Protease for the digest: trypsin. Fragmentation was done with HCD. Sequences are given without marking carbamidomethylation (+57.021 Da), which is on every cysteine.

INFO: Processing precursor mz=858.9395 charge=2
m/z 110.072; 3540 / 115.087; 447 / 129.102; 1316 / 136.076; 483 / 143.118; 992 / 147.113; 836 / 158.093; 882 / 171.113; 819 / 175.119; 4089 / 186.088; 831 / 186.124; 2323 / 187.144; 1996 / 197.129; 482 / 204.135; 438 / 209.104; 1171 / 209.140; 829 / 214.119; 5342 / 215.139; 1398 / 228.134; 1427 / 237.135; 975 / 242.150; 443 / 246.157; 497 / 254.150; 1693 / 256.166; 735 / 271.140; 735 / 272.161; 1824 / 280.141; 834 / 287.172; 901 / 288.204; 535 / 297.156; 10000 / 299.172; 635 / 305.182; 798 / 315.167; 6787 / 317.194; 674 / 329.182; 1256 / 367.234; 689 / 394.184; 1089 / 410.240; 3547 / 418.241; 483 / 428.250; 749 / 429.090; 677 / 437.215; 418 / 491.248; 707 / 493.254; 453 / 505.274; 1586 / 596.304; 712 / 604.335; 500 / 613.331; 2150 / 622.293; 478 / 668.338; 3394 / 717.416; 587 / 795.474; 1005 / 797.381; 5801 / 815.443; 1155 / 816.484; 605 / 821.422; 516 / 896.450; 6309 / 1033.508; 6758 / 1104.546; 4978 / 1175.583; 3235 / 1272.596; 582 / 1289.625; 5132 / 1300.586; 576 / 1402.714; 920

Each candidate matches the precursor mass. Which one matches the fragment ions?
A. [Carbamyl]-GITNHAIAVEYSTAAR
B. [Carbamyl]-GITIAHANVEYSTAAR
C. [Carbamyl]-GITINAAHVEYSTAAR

C
Series b and y, matched ions: 12 for A, 14 for B and 18 for C.

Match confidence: very strong
Explained peaks:
110.072,imm H
136.076,imm Y
158.093,y1-NH3
175.119,y1
186.088,int NA
186.124,a2
187.144,int IT-CO
197.129,int IT-H2O
209.104,int AH
209.140,int HV-CO
214.119,b2
215.139,int IT
228.134,int IN
237.135,int HV
246.157,y2
280.141,int AAH
287.172,a3
297.156,b3-H2O
299.172,int INA
315.167,b3
317.194,y3
329.182,int TIN
394.184,int NAAH
410.240,b4-H2O
418.241,y4
428.250,b4
437.215,int AHVE
505.274,y5
596.304,b6-NH3
613.331,b6
668.338,y6
797.381,y7
821.422,b8
896.450,y8
1033.508,y9
1104.546,y10
1175.583,y11
1272.596,y12-NH3
1289.625,y12
1402.714,y13